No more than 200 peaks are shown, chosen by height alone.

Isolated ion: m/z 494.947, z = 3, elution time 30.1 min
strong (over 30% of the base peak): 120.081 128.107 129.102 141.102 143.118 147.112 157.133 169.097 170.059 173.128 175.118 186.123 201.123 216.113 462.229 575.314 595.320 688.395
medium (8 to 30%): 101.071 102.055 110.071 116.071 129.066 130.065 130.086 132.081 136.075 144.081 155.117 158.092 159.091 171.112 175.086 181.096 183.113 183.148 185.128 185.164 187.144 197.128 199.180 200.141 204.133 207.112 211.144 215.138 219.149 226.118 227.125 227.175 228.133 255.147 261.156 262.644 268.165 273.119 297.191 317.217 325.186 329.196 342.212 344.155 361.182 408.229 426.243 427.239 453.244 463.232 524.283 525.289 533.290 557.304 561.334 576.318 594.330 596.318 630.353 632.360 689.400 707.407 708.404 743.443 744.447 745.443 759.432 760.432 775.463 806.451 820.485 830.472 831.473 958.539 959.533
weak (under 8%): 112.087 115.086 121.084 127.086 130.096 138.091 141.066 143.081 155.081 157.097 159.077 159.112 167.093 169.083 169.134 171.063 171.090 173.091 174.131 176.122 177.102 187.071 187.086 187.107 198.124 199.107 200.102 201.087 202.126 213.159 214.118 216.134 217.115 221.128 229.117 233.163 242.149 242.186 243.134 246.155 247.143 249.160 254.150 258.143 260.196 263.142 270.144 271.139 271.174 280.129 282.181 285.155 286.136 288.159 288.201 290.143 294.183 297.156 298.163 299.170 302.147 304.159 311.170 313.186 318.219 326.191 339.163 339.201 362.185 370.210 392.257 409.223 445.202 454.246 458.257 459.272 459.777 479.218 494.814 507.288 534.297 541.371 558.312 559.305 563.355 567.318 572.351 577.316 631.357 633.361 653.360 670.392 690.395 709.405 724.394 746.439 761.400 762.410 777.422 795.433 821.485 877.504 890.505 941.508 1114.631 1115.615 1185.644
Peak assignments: 175.12 y1 +R, 290.14 y2 +D, 361.18 y3 +A, 181.10 y3²⁺, 462.23 y4 +T, 575.31 y5 +L, 288.16 y5²⁺, 688.40 y6 +I, 759.43 y7 +A, 830.47 y8 +A, 958.54 y9 +Q, 1114.63 y11 +GV, 1185.64 y12 +A, 201.12 b2 +VT, 653.36 b7, 724.39 b8 +A, 795.43 b9 +A, 158.09 y1-NH3, 273.12 y2-NH3, 344.16 y3-NH3, 445.20 y4-NH3, 557.30 y5-H2O, 670.39 y6-H2O, 941.51 y9-NH3, 183.11 b2-H2O, 507.29 b6-H2O, 777.42 b9-H2O, 890.51 b10-H2O, 173.13 a2, 226.12 internal PAG, 228.13 internal AGV, 270.14 internal TPA, 271.14 internal QAA, 285.16 internal GVQ, 299.17 internal VQA, 325.19 internal PAGV, 370.21 internal VQAA, 453.24 internal PAGVQ, 524.28 internal PAGVQA, 101.07 immonium Q, 112.09 immonium R-NH3, 174.13 a2 iso1, 176.12 y1 iso1, 202.13 b2 iso1, 326.19 internal PAGV iso1, 362.19 y3 iso1, 454.25 internal PAGVQ iso1, 463.23 y4 iso1, 525.29 internal PAGVQA iso1, 558.31 y5-H2O iso1, 576.32 y5 iso1, 689.40 y6 iso1, 760.43 y7 iso1, 831.47 y8 iso1
Best match: VTPAGVQAAILTADR, 99%
Modified residues: none
Formula: C64H111N19O21
Bonds covered: 12 of 14
Precursor neutral mass: 1481.819 Da
Residues the ladder does not order: V1-T2, G5-V6

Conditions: Proteins were proteolysed with trypsin. Note that the data were acquired on Q Exactive HF with HCD fragmentation.